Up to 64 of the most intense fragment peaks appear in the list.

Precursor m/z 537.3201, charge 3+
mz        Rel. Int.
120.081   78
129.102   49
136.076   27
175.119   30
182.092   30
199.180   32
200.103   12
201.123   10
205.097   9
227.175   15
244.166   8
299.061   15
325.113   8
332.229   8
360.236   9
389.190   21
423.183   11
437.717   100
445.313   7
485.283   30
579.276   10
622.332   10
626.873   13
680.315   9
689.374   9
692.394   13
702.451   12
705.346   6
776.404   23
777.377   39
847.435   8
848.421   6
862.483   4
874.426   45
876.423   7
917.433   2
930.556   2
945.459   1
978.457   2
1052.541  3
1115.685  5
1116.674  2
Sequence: LLMHGKEVGSIIGKK
How sure: 0.90
Formula: C72H128N20O19S; Explained intensity: 21%; Cleavages seen: 7 of 14; Measured neutral mass: 1608.938 Da; Order not fixed by the main ion series: G5-K6, E7-V8, G9-I11, G13-K15
Peak annotations:
129.10,y_1-H2O
199.18,a_2
227.18,b_2
332.23,y_3
445.31,y_4
626.87,y_12++
692.39,y_13++
702.45,y_7
930.56,y_9
1115.69,y_11

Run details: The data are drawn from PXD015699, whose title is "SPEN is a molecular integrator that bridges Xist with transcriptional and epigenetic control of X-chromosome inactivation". In terms of species, the sample is from Mus musculus. Sample details: material: nuclear extract; extract: GFP-trap immunoprecipitate. Cleavage enzyme: trypsin. Mass spectrometer Q Exactive HF-X, fragmentation HCD.